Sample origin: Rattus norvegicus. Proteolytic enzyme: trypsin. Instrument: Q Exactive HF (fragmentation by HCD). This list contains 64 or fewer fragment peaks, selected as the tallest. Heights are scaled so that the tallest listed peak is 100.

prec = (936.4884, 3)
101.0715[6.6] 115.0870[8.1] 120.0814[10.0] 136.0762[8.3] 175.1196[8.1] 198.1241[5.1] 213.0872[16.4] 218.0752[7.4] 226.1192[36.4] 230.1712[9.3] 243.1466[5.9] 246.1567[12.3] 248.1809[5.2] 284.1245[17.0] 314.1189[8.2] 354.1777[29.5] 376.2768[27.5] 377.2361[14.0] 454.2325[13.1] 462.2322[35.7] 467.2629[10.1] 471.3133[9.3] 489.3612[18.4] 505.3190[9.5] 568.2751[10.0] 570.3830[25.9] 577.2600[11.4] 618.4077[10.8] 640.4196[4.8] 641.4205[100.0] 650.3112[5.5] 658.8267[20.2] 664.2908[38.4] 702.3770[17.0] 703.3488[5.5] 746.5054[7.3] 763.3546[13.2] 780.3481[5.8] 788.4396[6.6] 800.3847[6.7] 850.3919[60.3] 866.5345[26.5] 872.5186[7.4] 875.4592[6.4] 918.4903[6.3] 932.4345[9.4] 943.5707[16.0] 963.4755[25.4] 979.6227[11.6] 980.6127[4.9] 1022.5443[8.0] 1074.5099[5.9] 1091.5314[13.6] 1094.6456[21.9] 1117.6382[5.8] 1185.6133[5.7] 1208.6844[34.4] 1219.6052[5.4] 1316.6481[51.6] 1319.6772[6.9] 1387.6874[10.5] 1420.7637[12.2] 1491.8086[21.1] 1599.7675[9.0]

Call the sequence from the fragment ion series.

Precursor: m/z 936.4884; charge: 3+; neutral mass: 2806.443 Da.

y-ion ladder, read starting at the C-terminus, from H2O plus a proton (19.018):
y1 175.1196: +156.1018 = R
y2 246.1567: +71.0371 = A
y4 462.2322: +216.0755 = a gap (could be D + T, or E + S, in either order)
y5 577.2600: +115.0278 = a mass that would fit D
y6 664.2908: +87.0308 = S
y7 763.3546: +99.0638 = V
y8 850.3919: +87.0373 = S
y9 963.4755: +113.0836 = L/I
y10 1091.5314: +128.0559 = Q
y11 1219.6052: +128.0738 = Q
y12 1316.6481: +97.0429 = P
y13 1387.6874: +71.0393 = A
y15 1599.7675: +212.0801 = a gap (could be D + P, in either order)
MH+ - last y ion: 1207.68 = a gap that this step does not resolve

b fragments, read from the N-terminus, starting with one proton (1.007):
b2 471.3133: +470.3060 = a gap (could be L/I + Q, after taking off the terminal +229.16, in either order)
b3 570.3830: +99.0697 = V
b4 641.4205: +71.0375 = A
b6 866.5345: +225.1140 = a gap (could be P + Q, in either order)
b7 979.6227: +113.0882 = L/I
b8 1094.6456: +115.0229 = D
b9 1208.6844: +114.0388 = N
b11 1420.7637: +212.0793 = a gap (could be D + P, in either order)
b12 1491.8086: +71.0449 = A

Together the steps give <gap 470.3060>VA<gap 225.1140>LDN<gap 212.0793>APQQLSVS<gap 115.0278><gap 216.0755>AR, with each open stretch written as its mass. L is written for L/I.

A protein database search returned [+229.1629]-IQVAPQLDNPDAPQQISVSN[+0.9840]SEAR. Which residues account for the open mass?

470.3060 = [+229.1629]-IQ (calculated 470.306)
225.1140 = PQ (calculated 225.111)
212.0793 = PD (calculated 212.080)
115.0278 = N[+0.9840] (calculated 115.027)
216.0755 = SE (calculated 216.075)
Whole peptide: calculated 2806.430 Da, measured 2806.443.

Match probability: 0.99
Fragment assignments: {"immonium Q": 101.0715, "y1": 175.1196, "internal PQ-CO": 198.1241, "internal PD": 213.0872, "internal PQ": 226.1192, "whole tag": 230.1712, "y2": 246.1567, "internal PDA": 284.1245, "internal PQQ": 354.1777, "internal PQLD": 454.2325, "y4": 462.2322, "internal PQQI": 467.2629, "b2": 471.3133, "internal PQLDN": 568.2751, "b3": 570.3830, "y5": 577.2600, "b4": 641.4205, "y12-NH3++": 650.3112, "y12++": 658.8267, "y6": 664.2908, "y7": 763.3546, "y15++": 800.3847, "y8": 850.3919, "b6": 866.5345, "y9": 963.4755, "b7": 979.6227, "y10-NH3": 1074.5099, "y10": 1091.5314, "b8": 1094.6456, "b9": 1208.6844, "y11": 1219.6052, "y12": 1316.6481, "y13": 1387.6874, "b11": 1420.7637, "b12": 1491.8086, "y15": 1599.7675}